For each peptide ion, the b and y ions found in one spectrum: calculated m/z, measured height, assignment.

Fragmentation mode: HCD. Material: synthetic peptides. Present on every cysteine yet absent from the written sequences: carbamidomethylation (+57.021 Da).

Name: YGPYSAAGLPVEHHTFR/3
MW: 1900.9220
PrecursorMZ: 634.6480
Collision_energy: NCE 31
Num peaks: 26
175.119 210 y1
221.092 40 b2
318.145 100 b3
322.187 220 y2
349.180 70 y5 2+
413.701 50 y6 2+
423.235 90 y3
463.236 30 y7 2+
511.762 819 y8 2+
560.294 150 y4
568.304 110 y9 2+
596.815 140 y10 2+
632.333 310 y11 2+
667.852 190 y12 2+
697.353 190 y5
710.314 270 b7
711.368 490 y13 2+
792.900 260 y14 2+
826.395 160 y6
841.426 50 y15 2+
869.937 60 y16 2+
925.464 80 y7
1022.517 999 y8
1135.601 40 y9
1192.622 90 y10
1263.659 70 y11

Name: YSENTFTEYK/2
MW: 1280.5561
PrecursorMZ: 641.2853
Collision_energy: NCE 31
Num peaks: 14
147.113 220 y1
251.103 669 b2
310.176 559 y2
380.145 60 b3
439.219 230 y3
494.188 40 b4
540.266 450 y4
559.754 40 y9 2+
595.236 50 b5
687.335 470 y5
788.383 559 y6
902.425 759 y7
1031.468 919 y8
1118.500 999 y9

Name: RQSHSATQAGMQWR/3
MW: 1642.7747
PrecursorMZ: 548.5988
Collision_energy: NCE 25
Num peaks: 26
175.119 230 y1
255.133 92 b4 2+
298.649 261 b5 2+
334.167 507 b6 2+
339.163 61 y5 2+
361.198 108 y2
372.199 61 b3
384.691 323 b7 2+
438.711 77 y7 2+
448.720 830 b8 2+
484.239 707 b9 2+
489.257 123 y3
509.258 261 b4
512.750 277 b10 2+
596.290 108 b5
620.297 169 y4
636.799 92 y11 2+
642.299 92 b12 2+
667.327 230 b6
677.319 999 y5
748.356 860 y6
768.375 154 b7
876.414 400 y7
967.470 138 b9
977.462 292 y8
1048.499 77 y9

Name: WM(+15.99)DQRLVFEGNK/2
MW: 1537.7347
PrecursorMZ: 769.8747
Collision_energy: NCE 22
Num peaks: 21
147.113 166 y1
261.156 166 y2
318.177 999 y3
334.122 166 b2
447.220 250 y4
449.149 416 b3
545.804 583 y9 2+
594.288 583 y5
603.317 166 y10 2+
611.290 166 b9 2+
639.800 166 b10 2+
676.835 166 y11 2+
696.822 333 b11 2+
806.441 83 y7
945.461 749 b7
1090.600 416 y9
1092.530 333 b8
1205.627 83 y10
1221.572 666 b9
1278.594 166 b10
1392.636 166 b11

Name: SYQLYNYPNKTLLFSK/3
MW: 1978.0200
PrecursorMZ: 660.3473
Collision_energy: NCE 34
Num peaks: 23
147.113 264 y1
234.145 632 y2
251.103 455 b2
379.161 294 b3
381.213 485 y3
475.787 44 y8 2+
492.245 59 b4
494.297 279 y4
524.313 367 y9 2+
605.845 235 y10 2+
607.381 147 y5
636.306 44 b10 2+
662.867 162 y11 2+
708.429 220 y6
744.398 338 y12 2+
800.940 279 y13 2+
836.524 103 y7
864.970 88 y14 2+
950.567 118 y8
1047.620 999 y9
1210.683 176 y10
1324.726 103 y11
1487.789 73 y12

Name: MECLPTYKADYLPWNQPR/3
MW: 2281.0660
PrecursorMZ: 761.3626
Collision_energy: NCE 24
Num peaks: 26
261.090 145 b2
272.172 43 y2
399.206 594 y6 2+
421.121 290 b3
455.748 58 y7 2+
514.273 72 y4
534.205 101 b4
605.268 58 b10 2+
686.799 87 b11 2+
694.359 29 y11 2+
700.353 87 y5
743.341 87 b12 2+
775.891 29 y12 2+
797.405 999 y6
826.415 14 y13 2+
874.941 608 y14 2+
895.369 43 b7
910.489 58 y7
931.483 116 y15 2+
1011.499 232 y16 2+
1073.553 43 y8
1076.020 43 y17 2+
1188.580 29 y9
1209.528 29 b10
1372.591 72 b11
1485.675 72 b12